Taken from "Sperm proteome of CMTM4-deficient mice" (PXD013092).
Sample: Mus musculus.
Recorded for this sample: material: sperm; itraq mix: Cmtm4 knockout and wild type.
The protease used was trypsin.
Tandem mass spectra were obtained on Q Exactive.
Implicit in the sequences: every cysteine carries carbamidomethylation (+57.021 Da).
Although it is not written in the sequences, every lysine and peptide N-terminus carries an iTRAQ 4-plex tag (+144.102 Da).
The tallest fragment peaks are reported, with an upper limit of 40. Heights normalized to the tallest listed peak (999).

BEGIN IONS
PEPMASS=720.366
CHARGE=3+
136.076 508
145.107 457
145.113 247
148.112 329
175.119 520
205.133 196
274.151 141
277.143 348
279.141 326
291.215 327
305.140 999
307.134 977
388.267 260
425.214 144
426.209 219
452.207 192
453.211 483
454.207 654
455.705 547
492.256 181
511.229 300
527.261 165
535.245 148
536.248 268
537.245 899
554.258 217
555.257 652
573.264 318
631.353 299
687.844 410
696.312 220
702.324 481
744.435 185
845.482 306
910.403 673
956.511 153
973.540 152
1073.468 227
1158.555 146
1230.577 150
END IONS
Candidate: RYSEDDYLQTITNIQR
P(correct): 90%
Formula: C90[13C]3H147N26[15N]O32; Calculated mass: 2158.0776 Da; Share of listed intensity explained: 25%; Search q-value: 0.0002; Organism: Mus musculus; Order not shown by the fragments: R1-D6, T12-Q15
Labelled peaks: 136.076 [Y immonium] | 175.119 [y1] | 455.705 [b6(2+)] | 631.353 [y5] | 744.435 [y6] | 845.482 [y7] | 910.403 [b6] | 956.511 [y8-17] | 973.540 [y8] | 1073.468 [b7]